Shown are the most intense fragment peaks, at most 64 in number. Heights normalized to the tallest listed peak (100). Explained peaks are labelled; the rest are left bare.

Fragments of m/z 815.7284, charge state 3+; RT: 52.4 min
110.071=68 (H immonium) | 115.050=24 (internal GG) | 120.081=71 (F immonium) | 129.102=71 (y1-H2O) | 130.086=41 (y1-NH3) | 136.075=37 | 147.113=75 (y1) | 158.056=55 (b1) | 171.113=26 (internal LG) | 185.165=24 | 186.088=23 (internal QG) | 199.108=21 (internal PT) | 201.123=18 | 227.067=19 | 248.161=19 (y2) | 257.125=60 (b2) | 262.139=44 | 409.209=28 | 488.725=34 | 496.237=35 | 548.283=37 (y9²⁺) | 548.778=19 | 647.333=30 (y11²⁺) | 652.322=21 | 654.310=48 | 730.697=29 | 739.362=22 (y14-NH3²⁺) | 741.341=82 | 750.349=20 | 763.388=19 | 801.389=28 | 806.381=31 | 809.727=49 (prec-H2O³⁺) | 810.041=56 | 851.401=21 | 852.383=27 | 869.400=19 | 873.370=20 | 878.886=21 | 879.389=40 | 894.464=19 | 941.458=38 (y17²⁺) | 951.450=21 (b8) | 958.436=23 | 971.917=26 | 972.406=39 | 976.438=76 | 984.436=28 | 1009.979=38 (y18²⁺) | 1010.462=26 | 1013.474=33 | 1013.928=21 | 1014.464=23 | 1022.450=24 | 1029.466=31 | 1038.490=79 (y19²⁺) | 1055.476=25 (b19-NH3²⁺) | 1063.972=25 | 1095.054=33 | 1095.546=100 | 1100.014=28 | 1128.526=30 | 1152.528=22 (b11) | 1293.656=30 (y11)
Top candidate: (+43.01)-NVLGHMQQGGSPTPFDRNFATK [35%]

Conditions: Organisms in this study: Homo sapiens and Mus musculus. The proteins underwent trypsin digestion. Tandem mass spectra were obtained by HCD.